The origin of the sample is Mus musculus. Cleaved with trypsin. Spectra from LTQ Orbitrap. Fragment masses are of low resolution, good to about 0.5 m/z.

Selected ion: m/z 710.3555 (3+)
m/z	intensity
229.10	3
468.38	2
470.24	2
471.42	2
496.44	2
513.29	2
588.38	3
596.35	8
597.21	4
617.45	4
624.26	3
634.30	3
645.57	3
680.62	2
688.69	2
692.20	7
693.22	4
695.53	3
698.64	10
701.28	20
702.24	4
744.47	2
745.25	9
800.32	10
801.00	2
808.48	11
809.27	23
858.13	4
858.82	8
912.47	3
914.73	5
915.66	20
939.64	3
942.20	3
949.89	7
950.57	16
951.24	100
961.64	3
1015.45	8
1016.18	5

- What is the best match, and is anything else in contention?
  VEANVQAGAGEGK[Label:13C(6)]WEESEVK[Label:13C(6)]
Confidence: 0.99

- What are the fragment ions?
  951.24 [y_18++] | 809.27 [y_15++] | 915.66 [y_17++] | 800.32 [y_15-H2O++ or y_15-NH3++] | 745.25 [y_14++] | 858.82 [y_16++] | 1015.45 [y_19++] | 624.26 [b_6-NH3] | 229.10 [b_2] | 645.57 [y_11++] | 939.64 [b_18++] | 912.47 [y_7] | 468.38 [y_4] | 513.29 [b_5]

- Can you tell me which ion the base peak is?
  Peak at m/z 951.24, assigned y_18++: the last 18 residues (ANVQAGAGEGKWEESEVK), charge 2+.

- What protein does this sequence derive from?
  AHNAK nucleoprotein (Ahnak, E9Q616), residues 5460 to 5479.